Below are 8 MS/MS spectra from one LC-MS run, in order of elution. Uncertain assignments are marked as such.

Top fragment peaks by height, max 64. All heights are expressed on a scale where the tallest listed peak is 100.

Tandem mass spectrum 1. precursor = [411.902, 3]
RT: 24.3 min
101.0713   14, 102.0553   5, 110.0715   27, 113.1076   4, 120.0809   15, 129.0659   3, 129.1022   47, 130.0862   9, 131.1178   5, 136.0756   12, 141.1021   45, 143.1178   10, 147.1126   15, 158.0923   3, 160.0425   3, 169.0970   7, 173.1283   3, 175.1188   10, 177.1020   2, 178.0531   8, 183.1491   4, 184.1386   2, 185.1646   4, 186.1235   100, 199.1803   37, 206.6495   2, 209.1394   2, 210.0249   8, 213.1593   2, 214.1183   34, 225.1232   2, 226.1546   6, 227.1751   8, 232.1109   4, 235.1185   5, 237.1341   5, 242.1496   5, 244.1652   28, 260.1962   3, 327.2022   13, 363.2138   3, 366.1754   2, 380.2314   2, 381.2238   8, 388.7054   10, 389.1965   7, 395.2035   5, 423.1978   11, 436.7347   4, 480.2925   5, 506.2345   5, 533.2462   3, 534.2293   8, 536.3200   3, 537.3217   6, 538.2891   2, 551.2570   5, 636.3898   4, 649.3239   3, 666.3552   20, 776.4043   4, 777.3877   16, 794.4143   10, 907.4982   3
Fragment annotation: immonium Q (101.0713) | immonium E (102.0553) | immonium H (110.0715) | y1-H2O (129.1022) | y1-NH3 (130.0862) | y1 (147.1126) | internal VI-CO (185.1646) | a2 (186.1235) | internal II-CO (199.1803) | internal VH-CO (209.1394) | internal VI (213.1593) | b2 (214.1183) | y2-H2O (226.1546) | internal II (227.1751) | internal HP (235.1185) | internal VH (237.1341) | internal IQ (242.1496) | y2 (244.1652) | b3 (327.2022) | y3-H2O (363.2138) | internal EVH (366.1754) | y3 (381.2238) | y7-H2O^2 (388.7054) | y7-NH3^2 (389.1965) | internal GEVH (423.1978) | y4 (480.2925) | y6-NH3 (649.3239) | y6 (666.3552) | y7-H2O (776.4043) | y7-NH3 (777.3877) | y7 (794.4143) | y8 (907.4982)
Likeliest peptide: (cam)-GVIIQGEVHPK - 0.70; anything else - 0.30

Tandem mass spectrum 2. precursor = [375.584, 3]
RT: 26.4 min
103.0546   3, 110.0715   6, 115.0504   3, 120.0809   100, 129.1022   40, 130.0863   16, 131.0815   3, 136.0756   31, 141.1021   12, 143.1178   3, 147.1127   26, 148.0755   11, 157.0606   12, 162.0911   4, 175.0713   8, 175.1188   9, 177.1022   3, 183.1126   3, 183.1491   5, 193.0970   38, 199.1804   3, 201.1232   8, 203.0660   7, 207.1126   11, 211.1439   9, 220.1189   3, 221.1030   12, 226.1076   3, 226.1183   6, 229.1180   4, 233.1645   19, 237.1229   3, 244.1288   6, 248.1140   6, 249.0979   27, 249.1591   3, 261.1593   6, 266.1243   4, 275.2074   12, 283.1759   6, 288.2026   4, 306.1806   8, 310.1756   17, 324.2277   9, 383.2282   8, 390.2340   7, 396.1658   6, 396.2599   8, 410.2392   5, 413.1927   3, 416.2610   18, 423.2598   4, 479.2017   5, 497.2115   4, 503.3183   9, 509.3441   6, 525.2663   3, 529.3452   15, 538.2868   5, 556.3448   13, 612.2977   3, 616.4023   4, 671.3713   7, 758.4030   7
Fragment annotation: no ion series assigned
Likeliest peptide: not identified

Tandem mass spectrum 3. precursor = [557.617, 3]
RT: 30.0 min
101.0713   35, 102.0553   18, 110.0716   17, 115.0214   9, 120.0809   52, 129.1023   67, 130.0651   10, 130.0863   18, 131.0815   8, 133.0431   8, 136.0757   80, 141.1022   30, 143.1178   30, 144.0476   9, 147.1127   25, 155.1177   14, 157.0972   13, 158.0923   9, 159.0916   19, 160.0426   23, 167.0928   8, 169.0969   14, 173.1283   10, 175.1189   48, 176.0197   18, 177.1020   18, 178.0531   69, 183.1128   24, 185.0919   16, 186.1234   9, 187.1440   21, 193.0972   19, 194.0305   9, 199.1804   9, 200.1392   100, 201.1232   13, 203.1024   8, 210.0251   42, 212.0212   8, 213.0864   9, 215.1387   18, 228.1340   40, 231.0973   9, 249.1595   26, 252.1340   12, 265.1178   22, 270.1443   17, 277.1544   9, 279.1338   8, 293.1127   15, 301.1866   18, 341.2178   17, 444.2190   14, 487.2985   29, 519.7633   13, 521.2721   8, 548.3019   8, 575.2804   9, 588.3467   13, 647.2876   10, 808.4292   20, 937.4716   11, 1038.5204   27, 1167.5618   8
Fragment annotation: immonium E (102.0553) | immonium Y (136.0757) | y1-NH3 (158.0923) | y1 (175.1189) | a2 (200.1392) | b2 (228.1340) | b3 (341.2178) | y4 (487.2985) | y8^2 (519.7633) | y9-H2O^2 (575.2804) | y5 (588.3467) | y7 (937.4716) | y8 (1038.5204) | y9 (1167.5618)
Likeliest peptide: NLIYETE(cam)YTPSKR - 0.30; anything else - 0.70

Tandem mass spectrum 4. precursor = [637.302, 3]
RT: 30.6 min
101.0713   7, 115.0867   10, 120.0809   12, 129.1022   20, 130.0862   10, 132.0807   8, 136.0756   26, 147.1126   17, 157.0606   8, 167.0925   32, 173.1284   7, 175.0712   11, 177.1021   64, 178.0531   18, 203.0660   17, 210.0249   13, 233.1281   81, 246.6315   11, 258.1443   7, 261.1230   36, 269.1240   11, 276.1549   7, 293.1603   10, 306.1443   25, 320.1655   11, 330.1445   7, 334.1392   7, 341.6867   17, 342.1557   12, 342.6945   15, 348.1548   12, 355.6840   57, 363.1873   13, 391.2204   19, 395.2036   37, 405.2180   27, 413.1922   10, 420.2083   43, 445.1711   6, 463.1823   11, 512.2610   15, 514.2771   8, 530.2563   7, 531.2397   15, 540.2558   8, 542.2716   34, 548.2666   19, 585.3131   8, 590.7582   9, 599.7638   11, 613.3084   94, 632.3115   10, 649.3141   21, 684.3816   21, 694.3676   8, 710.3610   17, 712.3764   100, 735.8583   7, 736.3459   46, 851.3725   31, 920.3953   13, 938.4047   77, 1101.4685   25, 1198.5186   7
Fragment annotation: immonium Q (101.0713) | immonium F (120.0809) | y1-H2O (129.1022) | y1-NH3 (130.0862) | immonium Y (136.0756) | y1 (147.1126) | a2 (173.1284) | internal SD-CO (175.0712) | internal SD (203.0660) | internal PY-CO (233.1281) | y2-H2O (258.1443) | internal PY (261.1230) | y2 (276.1549) | internal PYS-H2O (330.1445) | internal H(cam)F (342.1557) | internal PYS (348.1548) | y3 (363.1873) | b3 (395.2036) | b7^2 (405.2180) | internal H(cam)FA (413.1922) | y4 (420.2083) | internal PYSD (463.1823) | internal VH(cam)FA (512.2610) | a4 (514.2771) | y5-NH3 (531.2397) | b4 (542.2716) | y5 (548.2666) | a5 (585.3131) | y11-H2O^2 (590.7582) | y11^2 (599.7638) | b5 (613.3084) | y6 (649.3141) | a6 (684.3816) | b6-H2O (694.3676) | b6 (712.3764) | y7 (736.3459) | y8 (851.3725) | y9-H2O (920.3953) | y9 (938.4047) | y10 (1101.4685) | y11 (1198.5186)
Likeliest peptide: TVH(cam)FAVPYSDSTQGSEK - 0.50; (cam)-TVHFAVPYSDSTQGSEK - 0.20; anything else - 0.30

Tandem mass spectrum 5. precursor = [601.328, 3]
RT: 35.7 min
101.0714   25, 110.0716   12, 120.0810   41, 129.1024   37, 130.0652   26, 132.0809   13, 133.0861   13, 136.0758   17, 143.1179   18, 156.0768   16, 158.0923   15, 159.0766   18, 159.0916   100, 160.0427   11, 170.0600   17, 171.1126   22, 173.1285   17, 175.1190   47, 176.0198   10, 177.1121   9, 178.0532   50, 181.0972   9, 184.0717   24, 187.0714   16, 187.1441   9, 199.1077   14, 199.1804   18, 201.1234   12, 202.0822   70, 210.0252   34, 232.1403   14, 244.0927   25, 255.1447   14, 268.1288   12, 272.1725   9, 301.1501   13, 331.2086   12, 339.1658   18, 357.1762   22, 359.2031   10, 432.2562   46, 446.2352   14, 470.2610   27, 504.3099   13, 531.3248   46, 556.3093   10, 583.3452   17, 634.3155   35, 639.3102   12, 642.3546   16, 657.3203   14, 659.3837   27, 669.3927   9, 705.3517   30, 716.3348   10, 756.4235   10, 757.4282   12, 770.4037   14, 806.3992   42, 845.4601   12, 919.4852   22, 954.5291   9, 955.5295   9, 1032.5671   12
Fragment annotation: y1-NH3 (158.0923) | y1 (175.1190) | b2-H2O (184.0717) | b2 (202.0822) | y2-NH3 (255.1447) | y2 (272.1725) | b3 (301.1501) | internal PTSA (357.1762) | y3 (359.2031) | y4 (446.2352) | internal PTSAI (470.2610) | internal PTSAII (583.3452) | y6 (634.3155) | b7-H2O (639.3102) | b7 (657.3203) | y7 (705.3517) | b8 (770.4037) | y8 (806.3992) | y9 (919.4852) | y10 (1032.5671)
Likeliest peptide: (cam)-SGVPTSAIIITASTSSPR - 0.75; anything else - 0.25

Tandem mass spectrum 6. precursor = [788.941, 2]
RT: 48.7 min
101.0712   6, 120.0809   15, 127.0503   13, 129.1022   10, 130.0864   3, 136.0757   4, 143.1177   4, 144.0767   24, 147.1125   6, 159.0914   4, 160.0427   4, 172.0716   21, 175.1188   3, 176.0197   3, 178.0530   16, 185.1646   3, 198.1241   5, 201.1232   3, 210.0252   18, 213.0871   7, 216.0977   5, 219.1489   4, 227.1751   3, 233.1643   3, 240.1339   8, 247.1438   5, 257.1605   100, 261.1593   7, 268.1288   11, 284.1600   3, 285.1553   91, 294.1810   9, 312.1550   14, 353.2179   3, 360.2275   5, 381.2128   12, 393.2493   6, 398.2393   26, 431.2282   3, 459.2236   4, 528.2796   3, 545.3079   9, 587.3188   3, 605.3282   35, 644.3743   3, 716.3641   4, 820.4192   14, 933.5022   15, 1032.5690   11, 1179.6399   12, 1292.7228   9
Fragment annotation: immonium Q (101.0712) | immonium F (120.0809) | y1-H2O (129.1022) | y1-NH3 (130.0864) | a1 (144.0767) | y1 (147.1125) | b1 (172.0716) | internal IS (201.1232) | internal PD (213.0871) | internal SQ (216.0977) | internal FV-CO (219.1489) | internal LL (227.1751) | internal LF-CO (233.1643) | internal FV (247.1438) | a2 (257.1605) | internal LF (261.1593) | b2-NH3 (268.1288) | b2 (285.1553) | y2 (294.1810) | internal PDV (312.1550) | internal LFV (360.2275) | b3-NH3 (381.2128) | y3 (393.2493) | b3 (398.2393) | internal PDVF (459.2236) | b4-NH3 (528.2796) | b4 (545.3079) | y5-H2O (587.3188) | y5 (605.3282) | b5 (644.3743) | y6-NH3 (716.3641) | y7 (820.4192) | y8 (933.5022) | y9 (1032.5690) | y10 (1179.6399) | y11 (1292.7228)
Likeliest peptide: (cam)-NLLFVISQPDVFK - 0.75; anything else - 0.25

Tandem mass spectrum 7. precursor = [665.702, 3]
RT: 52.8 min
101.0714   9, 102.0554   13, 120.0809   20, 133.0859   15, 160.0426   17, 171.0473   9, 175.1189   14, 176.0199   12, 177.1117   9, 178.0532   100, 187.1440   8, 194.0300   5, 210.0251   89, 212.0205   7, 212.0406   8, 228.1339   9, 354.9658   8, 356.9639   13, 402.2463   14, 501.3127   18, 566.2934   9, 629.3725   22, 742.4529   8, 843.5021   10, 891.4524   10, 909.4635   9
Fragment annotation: immonium Q (101.0714) | immonium E (102.0554) | y1 (175.1189) | y3 (402.2463) | y4 (501.3127) | b5 (566.2934) | y5 (629.3725) | y6 (742.4529) | y7 (843.5021) | b8-H2O (891.4524) | b8 (909.4635)
Likeliest peptide: DLSHILETLETLQVVQR as its M+1 isotope - 0.99
Mods: none
Share of listed intensity explained: 29%
Cleavages seen: 8 of 16

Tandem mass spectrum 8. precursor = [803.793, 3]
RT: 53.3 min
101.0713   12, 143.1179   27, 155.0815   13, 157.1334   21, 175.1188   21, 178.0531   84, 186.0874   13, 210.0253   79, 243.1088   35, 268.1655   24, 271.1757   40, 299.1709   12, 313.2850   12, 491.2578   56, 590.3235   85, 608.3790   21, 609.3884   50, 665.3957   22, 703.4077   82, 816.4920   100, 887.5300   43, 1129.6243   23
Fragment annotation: a2 (101.0713) | internal GP (155.0815) | y1 (175.1188) | b3 (186.0874) | internal NQ (243.1088) | internal IGP (268.1655) | a4 (271.1757) | b4 (299.1709) | y4 (491.2578) | y5 (590.3235) | b8 (665.3957) | y6 (703.4077) | y7 (816.4920) | y8 (887.5300) | y10 (1129.6243)
Likeliest peptide: AGGIGPLVQLLTGTNQALLVNTTR as its M+2 isotope - 0.90
Mods: none
Share of listed intensity explained: 67%
Cleavages seen: 10 of 23

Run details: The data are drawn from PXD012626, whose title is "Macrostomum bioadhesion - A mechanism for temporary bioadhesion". The origin of the sample is Macrostomum lignano. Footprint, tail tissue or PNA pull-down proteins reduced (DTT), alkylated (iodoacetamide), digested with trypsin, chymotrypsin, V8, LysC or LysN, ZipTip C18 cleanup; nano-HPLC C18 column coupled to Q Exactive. Experimental condition: strain: DV1; material: adhesive footprints. Cleavage enzyme: trypsin. Run on Q Exactive, fragmented with HCD.